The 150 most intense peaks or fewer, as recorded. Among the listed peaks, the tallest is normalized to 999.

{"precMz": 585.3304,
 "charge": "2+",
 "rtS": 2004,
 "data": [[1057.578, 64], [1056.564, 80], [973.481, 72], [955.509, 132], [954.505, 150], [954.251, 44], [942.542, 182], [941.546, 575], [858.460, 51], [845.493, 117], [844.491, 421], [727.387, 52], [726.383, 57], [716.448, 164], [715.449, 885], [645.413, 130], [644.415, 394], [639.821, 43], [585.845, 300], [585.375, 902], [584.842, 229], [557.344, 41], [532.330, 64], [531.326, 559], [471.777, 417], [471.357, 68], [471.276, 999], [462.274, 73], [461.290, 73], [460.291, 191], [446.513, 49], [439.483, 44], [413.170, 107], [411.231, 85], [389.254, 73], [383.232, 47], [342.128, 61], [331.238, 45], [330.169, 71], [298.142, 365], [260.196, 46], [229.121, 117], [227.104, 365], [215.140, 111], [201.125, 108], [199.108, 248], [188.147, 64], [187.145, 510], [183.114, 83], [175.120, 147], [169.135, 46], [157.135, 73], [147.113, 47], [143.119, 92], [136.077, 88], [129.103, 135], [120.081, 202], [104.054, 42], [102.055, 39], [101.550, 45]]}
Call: IDPEALAATLR (0.99)
Modified residues: none
Elemental formula: C51H88N14O17
Precursor mass error: +0.9 ppm
Matched intensity: 68%
Fragment matches: 102.055 -> immonium E, 175.120 -> y1, 187.145 -> int. TL-CO, 188.147 -> int. TL-CO isotope, 199.108 -> int. PE-CO, 201.125 -> a2, 215.140 -> int. TL, 227.104 -> int. PE, 229.121 -> b2, 298.142 -> int. PEA, 389.254 -> y3, 413.170 -> int. DPEA, 460.291 -> y4, 461.290 -> y4 isotope, 462.274 -> y9-H2O++, 471.276 -> y9++, 471.777 -> y9++ isotope, 531.326 -> y5, 532.330 -> y5 isotope, 644.415 -> y6, 645.413 -> y6 isotope, 715.449 -> y7, 716.448 -> y7 isotope, 844.491 -> y8, 845.493 -> y8 isotope, 941.546 -> y9, 942.542 -> y9 isotope, 1056.564 -> y10

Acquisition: Sample details: material: cells; genotype: wild type; treatment: electron donor: methanol; dose: 20 mM; medium: sulfate basal medium with cobalt and vitamin B12; time: mid-exponential phase. Proteins were digested with trypsin. Fragmentation by HCD; spectra measured on Orbitrap Exploris 480.